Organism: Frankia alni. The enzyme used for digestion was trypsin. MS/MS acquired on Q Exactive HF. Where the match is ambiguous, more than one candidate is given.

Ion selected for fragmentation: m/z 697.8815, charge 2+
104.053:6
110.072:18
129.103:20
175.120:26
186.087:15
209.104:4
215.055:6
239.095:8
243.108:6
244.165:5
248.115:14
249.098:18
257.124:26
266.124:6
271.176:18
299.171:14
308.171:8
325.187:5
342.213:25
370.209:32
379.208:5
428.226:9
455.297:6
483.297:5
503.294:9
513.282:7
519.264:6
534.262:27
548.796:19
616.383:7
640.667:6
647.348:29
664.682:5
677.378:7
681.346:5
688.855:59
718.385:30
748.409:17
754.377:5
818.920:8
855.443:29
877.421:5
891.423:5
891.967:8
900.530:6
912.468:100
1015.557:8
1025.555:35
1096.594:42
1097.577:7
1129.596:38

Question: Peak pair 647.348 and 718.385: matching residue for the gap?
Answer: Observed difference: 71.037. Matching residue: alanine (A). Residue mass: 71.037.

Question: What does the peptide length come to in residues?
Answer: Number of residues: 16.

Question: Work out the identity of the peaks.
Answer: y1 +R at 175.120, y6 at 534.262, y7 +L at 647.348, y8 +A at 718.385, y9 +H at 855.443, y9(2+) at 428.226, y10 +G at 912.468, y11 +L at 1025.555, y11(2+) at 513.282, y12 +A at 1096.594, y12(2+) at 548.796, b3 +GGA at 186.087, b4 +I at 299.171, b5 +A at 370.209, b6 +L at 483.297, b8 +GH at 677.378, b9 +A at 748.409, a4 at 271.176, a5 at 342.213, a6 at 455.297, internal HA at 209.104, internal LGH at 308.171, internal ALGH at 379.208, immonium H at 110.072

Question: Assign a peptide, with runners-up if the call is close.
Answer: {"GGAIALGHALGGSGTR": "very high, 99%"}
Likely interfering peptide: QHNDANVLSLGAR, 2+, precursor 697.86. Ions: b2 at 266.124, y5 at 503.294, y6 at 616.383, y9 at 900.530, y10 at 1015.557, y11 at 1129.596